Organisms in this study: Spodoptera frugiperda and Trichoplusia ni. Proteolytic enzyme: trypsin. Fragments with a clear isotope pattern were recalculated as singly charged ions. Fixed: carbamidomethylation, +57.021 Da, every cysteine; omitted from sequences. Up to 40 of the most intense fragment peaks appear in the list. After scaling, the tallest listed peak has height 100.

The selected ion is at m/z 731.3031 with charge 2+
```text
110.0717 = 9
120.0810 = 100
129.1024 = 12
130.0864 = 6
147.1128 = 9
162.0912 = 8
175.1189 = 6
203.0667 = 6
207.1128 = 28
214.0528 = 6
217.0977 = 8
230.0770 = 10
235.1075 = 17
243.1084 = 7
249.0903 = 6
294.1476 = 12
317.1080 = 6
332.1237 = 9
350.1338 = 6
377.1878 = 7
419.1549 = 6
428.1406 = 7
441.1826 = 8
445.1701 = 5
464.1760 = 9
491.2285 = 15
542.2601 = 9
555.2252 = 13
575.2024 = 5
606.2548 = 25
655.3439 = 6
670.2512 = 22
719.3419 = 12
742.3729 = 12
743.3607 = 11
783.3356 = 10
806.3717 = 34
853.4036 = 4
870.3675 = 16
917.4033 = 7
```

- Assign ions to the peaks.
  y1 +K = 147.1128, y2 +M(ox) = 294.1476, y3 +M(ox) = 441.1826, y4 +N = 555.2252, y5 +D = 670.2512, y6 +I = 783.3356, y7 +S = 870.3675, b2 +FS = 235.1075, b3 +D = 350.1338, b4 +N = 464.1760, y1-18 = 129.1024, y1-17 = 130.0864, y4-64 = 491.2285, y5-64 = 606.2548, y6-64 = 719.3419, y7-64 = 806.3717, b2-18 = 217.0977, b3-18 = 332.1237, b5-17 = 575.2024, a2 = 207.1128, internal SD = 203.0667, internal DN = 230.0770, internal NQ = 243.1084, internal SDN = 317.1080, internal SDNQ = 445.1701, immonium F = 120.0810

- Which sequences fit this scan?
  FSDNQSIDNM(ox)M(ox)K (confidence 99%)